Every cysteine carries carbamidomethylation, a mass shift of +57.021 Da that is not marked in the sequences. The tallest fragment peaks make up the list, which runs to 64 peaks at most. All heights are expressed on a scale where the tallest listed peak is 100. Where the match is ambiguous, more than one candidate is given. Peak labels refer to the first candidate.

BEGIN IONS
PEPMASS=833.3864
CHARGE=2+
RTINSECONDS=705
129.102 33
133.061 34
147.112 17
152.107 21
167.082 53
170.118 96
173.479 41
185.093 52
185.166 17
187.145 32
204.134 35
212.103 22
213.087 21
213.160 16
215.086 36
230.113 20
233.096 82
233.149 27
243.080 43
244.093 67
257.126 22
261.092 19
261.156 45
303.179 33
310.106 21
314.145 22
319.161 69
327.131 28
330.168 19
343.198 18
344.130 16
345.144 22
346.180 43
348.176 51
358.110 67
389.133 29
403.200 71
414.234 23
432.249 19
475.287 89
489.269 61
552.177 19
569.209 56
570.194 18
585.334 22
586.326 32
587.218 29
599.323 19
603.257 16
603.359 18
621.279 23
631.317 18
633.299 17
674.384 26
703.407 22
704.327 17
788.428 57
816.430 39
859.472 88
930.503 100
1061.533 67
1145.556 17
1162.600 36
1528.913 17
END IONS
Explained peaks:
* 129.102 = y1-H2O
* 147.112 = y1
* 233.096 = a2
* 243.080 = b2-H2O
* 257.126 = int(AAN)
* 261.092 = b2
* 261.156 = y2
* 314.145 = int(NAQ)
* 327.131 = int(DQT-H2O)
* 345.144 = int(DQT)
* 358.110 = b3-H2O
* 414.234 = int(AQK(hib))
* 475.287 = y3
* 585.334 = y4-H2O
* 586.326 = y4-NH3
* 587.218 = b5-H2O
* 674.384 = y5
* 788.428 = y6
* 859.472 = y7
* 930.503 = y8
* 1061.533 = y9
* 1145.556 = y10-NH3
* 1162.600 = y10
Candidates: {"EMDQTMAANAQK(hib)NK": "fairly confident"}
Molecular formula: C66H112N20O26S2
Calculated mass: 1664.7498 Da
Error: +5.1 ppm
Backbone bonds with an ion: 10 of 13
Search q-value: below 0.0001
Protein match: UMP-CMP kinase (Cmpk1, Q9DBP5)
Organism: Mus musculus
Measured neutral mass: 1664.758 Da
Order taken from the database: E1-M2, D3-Q4, A10-Q11

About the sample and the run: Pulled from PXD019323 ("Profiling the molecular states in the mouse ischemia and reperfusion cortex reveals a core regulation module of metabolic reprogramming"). Sample: Mus musculus. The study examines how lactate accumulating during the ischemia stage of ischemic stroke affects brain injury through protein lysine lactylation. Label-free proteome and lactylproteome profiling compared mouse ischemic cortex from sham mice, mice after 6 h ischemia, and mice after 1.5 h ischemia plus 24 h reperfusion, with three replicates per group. Cleavage enzyme: trypsin. The instrument was Q Exactive Plus, and the fragmentation method was HCD.